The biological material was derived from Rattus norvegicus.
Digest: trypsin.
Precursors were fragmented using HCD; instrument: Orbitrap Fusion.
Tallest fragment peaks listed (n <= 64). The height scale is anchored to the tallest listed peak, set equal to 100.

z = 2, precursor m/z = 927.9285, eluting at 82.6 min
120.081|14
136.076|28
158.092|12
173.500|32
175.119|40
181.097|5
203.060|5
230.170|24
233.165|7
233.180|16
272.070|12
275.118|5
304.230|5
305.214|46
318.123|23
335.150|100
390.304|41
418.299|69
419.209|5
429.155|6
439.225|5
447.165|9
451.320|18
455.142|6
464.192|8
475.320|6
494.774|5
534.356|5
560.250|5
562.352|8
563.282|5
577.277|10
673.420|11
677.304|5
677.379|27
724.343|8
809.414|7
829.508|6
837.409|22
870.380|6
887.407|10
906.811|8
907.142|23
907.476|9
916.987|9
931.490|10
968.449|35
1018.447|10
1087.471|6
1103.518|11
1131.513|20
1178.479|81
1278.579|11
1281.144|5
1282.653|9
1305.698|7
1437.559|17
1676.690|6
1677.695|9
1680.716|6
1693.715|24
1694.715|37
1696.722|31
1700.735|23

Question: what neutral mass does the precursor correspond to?
Computed: 1853.842 Da. Method: (m/z − 1.00728) × 2.

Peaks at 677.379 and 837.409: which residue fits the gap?
That is a gap of 160.030, so it matches cysteine (C) with carbamidomethylation (residue mass 160.031).

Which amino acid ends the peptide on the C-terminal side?
Residue: arginine (R).

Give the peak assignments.
- 175.119: y1
- 335.150: y2
- 464.192: y3
- 577.277: y4
- 724.343: y5
- 887.407: y6
- 1018.447: y7
- 1178.479: y8
- 1437.559: y11
- 418.299: b1
- 475.320: b2
- 562.352: b3
- 677.379: b4
- 837.409: b5
- 968.449: b6
- 1131.513: b7
- 1278.579: b8
- 158.092: y1-NH3
- 318.123: y2-NH3
- 447.165: y3-NH3
- 560.250: y4-NH3
- 870.380: y6-NH3
- 390.304: a1
- 534.356: a3
- 809.414: a5
- 1103.518: a7
- 455.142: internal-C(cam)MY
- 120.081: Imm-F
- 136.076: Imm-Y
- 305.214: whole tag

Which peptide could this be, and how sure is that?
(tmtpro)-LGSDC(cam)MYFLEC(cam)R
ID confidence: 0.99
Alternative assignments: n/a

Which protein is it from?
E3 ubiquitin-protein ligase RNF14 (Rnf14, A6J3G1), residues 233 to 244; it is shared, with other genes numbering 1.